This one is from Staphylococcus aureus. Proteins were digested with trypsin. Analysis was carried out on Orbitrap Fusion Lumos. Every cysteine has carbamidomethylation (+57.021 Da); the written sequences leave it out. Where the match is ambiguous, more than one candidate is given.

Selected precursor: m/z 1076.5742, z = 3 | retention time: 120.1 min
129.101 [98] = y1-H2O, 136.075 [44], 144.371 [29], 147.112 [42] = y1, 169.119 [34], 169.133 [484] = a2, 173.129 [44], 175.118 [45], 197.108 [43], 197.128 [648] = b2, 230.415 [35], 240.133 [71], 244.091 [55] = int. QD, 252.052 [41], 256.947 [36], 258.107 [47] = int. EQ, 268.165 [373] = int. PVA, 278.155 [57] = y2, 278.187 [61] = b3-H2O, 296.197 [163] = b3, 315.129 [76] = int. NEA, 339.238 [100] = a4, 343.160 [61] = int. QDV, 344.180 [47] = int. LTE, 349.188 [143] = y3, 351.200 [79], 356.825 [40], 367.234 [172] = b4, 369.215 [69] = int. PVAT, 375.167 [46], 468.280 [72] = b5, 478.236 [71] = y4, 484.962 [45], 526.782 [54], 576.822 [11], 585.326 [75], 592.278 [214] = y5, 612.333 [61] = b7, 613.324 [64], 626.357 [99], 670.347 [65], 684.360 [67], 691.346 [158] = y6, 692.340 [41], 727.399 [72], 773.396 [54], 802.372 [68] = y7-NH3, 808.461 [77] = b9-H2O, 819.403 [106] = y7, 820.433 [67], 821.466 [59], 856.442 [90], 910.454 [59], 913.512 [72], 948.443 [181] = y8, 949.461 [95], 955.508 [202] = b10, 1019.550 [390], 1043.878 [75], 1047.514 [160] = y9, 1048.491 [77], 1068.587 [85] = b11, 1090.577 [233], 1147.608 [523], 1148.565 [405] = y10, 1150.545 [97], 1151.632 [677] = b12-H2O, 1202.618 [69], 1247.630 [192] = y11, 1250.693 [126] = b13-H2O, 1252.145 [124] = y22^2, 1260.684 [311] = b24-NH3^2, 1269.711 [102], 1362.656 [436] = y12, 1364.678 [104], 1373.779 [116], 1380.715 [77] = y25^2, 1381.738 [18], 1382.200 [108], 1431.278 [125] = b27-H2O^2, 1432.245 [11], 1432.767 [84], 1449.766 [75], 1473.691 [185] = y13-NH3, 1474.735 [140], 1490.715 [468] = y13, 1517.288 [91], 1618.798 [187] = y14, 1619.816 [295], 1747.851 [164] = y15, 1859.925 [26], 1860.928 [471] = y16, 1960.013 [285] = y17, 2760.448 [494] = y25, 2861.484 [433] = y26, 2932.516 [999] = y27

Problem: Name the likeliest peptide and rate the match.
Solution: VPVATGSLTELTVVLEKQDVTVEQVNEAMK [0.99]

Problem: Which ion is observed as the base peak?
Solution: You are looking at y27 at m/z 2932.516, which corresponds to the last 27 residues (ATGSLTELTVVLEKQDVTVEQVNEAMK), charge 1+.